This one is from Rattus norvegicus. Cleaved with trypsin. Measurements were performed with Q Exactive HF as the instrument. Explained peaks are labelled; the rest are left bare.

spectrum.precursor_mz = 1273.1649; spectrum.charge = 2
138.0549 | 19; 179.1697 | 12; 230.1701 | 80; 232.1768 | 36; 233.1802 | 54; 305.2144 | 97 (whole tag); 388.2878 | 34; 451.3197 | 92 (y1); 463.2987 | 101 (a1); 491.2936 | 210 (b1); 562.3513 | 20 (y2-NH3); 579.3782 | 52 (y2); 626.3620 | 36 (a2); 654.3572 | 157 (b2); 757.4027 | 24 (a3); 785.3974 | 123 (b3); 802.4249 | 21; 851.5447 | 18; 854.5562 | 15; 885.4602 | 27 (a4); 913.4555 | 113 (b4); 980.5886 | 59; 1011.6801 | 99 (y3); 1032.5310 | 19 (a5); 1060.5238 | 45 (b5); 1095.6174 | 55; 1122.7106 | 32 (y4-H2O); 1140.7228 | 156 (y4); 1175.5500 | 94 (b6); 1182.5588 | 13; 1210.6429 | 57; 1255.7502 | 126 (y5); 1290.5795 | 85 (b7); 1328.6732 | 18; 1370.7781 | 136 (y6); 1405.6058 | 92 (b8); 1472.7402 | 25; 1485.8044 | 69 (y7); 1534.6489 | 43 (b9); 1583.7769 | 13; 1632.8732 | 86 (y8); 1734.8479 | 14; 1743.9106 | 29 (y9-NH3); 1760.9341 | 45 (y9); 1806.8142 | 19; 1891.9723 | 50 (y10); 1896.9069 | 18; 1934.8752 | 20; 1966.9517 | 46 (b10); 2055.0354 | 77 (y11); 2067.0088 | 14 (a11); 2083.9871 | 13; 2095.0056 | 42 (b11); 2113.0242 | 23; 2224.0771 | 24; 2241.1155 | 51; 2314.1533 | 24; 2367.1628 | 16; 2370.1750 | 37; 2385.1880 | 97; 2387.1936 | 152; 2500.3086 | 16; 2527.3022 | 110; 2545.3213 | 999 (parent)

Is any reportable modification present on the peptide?
Yes, list a TMTpro tag on the N-terminus, a TMTpro tag on K10 and a TMTpro tag on K12.

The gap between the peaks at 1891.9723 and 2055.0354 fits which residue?
The residue mass of tyrosine (Y) is 163.0633, which matches the gap of 163.0631.

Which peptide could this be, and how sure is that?
(tmtpro)-WYMQFDDDEK(tmtpro)QK(tmtpro)
Est. probability: 0.99